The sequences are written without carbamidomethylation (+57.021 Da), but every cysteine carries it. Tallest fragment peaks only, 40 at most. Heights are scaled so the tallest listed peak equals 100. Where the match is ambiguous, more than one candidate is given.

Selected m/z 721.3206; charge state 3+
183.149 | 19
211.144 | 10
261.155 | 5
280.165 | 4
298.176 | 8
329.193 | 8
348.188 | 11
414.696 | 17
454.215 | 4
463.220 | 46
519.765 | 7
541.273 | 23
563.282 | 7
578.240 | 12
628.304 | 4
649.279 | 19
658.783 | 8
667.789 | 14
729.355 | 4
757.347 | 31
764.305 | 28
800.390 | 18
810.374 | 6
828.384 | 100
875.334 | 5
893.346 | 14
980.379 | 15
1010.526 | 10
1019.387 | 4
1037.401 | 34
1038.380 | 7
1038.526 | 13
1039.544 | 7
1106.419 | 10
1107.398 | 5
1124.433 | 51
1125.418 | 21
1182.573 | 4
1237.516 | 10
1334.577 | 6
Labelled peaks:
- 183.149: PL-CO internal
- 211.144: PL internal
- 261.155: y2+
- 280.165: PLS-H2O internal
- 298.176: PLS internal
- 329.193: b3+
- 348.188: y3+
- 414.696: b8++
- 454.215: b9-H2O++
- 519.765: b10++
- 541.273: b5+
- 563.282: b11++
- 578.240: y5+
- 628.304: b6+
- 649.279: y6+
- 658.783: y13-H2O++
- 667.789: y13++
- 729.355: a7+
- 757.347: b7+
- 764.305: y7+
- 800.390: a8+
- 810.374: b8-H2O+
- 828.384: b8+
- 875.334: y8-H2O+
- 893.346: y8+
- 980.379: y9+
- 1010.526: a10+
- 1019.387: y10-H2O+
- 1037.401: y10+
- 1038.526: b10+
- 1106.419: y11-H2O+
- 1107.398: y11-NH3+
- 1124.433: y11+
- 1182.573: b12+
- 1237.516: y12+
- 1334.577: y13+
Best match: TARPN(+0.98)SEAPLSGSEDADDSNK
Confidence: almost certain
Modified residues: deamidation on N5
Mass error: -0.3 ppm
Intensity explained: 87%
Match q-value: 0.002
Taxon: Mus musculus
Order not fixed by the main ion series: T1-R3, P4-N5, N20-K21

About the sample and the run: The specimen is from Mus musculus. Sample conditions: strain: B16F10; material: cells; genotype: stable expression of TurboID-MFN2; extract: streptavidin pull-down of biotinylated proteins. The peptides come from proteins digested with trypsin. Note that the data were acquired on Q Exactive with HCD fragmentation.